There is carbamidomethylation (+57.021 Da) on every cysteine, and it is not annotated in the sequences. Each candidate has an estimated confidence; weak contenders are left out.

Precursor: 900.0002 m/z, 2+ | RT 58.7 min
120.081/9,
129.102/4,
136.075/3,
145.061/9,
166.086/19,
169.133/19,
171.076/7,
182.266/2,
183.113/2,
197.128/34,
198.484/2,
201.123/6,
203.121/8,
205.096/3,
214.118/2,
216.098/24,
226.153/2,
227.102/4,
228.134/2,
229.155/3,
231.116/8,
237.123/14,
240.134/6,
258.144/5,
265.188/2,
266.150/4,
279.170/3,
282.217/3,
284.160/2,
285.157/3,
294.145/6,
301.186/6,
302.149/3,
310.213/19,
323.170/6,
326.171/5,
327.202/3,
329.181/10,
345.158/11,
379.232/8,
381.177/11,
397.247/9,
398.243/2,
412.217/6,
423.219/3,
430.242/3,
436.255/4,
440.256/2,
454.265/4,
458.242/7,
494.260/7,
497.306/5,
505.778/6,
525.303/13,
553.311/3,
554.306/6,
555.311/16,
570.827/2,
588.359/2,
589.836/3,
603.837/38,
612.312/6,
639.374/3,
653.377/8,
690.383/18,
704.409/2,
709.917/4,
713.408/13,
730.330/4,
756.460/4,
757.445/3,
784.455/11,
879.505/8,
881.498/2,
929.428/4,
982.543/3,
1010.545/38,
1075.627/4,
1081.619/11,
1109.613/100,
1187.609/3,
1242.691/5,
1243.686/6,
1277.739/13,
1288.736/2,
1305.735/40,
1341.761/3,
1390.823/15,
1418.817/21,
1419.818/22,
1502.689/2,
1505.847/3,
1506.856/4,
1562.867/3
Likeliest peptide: MVNLVRAPEVPVISGAF
How sure: secure
Formula: C82H135N21O22S; Mass error: +2.6 ppm; Intensity explained: 82%; Bond coverage: 15 of 16; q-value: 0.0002; Taxon: Homo sapiens
Interpreted peaks: 166.086 is y1 | 237.123 is y2 | 294.145 is y3 | 381.177 is y4 | 494.260 is y5 | 690.383 is y7 | 1242.691 is y12 | 1341.761 is y13 | 231.116 is b2 | 345.158 is b3 | 458.242 is b4 | 713.408 is b6 | 784.455 is b7 | 881.498 is b8 | 1010.545 is b9 | 505.778 is b9++ | 1109.613 is b10 | 555.311 is b10++ | 603.837 is b11++ | 1305.735 is b12 | 653.377 is b12++ | 1418.817 is b13 | 709.917 is b13++ | 1505.847 is b14 | 1562.867 is b15 | 203.121 is a2 | 982.543 is a9 | 1081.619 is a10 | 1277.739 is a12 | 1390.823 is a13 | 145.061 is int SG | 169.133 is int VP-CO | 183.113 is int IS-H2O | 197.128 is int VP | 201.123 is int IS | 214.118 is int VN | 216.098 is int SGA | 227.102 is int PE | 228.134 is int NL | 240.134 is int ISG-H2O | 258.144 is int ISG | 310.213 is int PVI | 326.171 is int PEV | 327.202 is int VNL | 329.181 is int ISGA | 397.247 is int PVIS | 454.265 is int PVISG | 525.303 is int PVISGA | 120.081 is imm. F | 1243.686 is y12 M+1 | 1419.818 is b13 M+1 | 1506.856 is b14 M+1

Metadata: Species of origin: Homo sapiens. The sample: strain: HEK 293T; extract: chymotrypsin digest. Digestion was done with chymotrypsin. Instrument and fragmentation method: Q Exactive, HCD.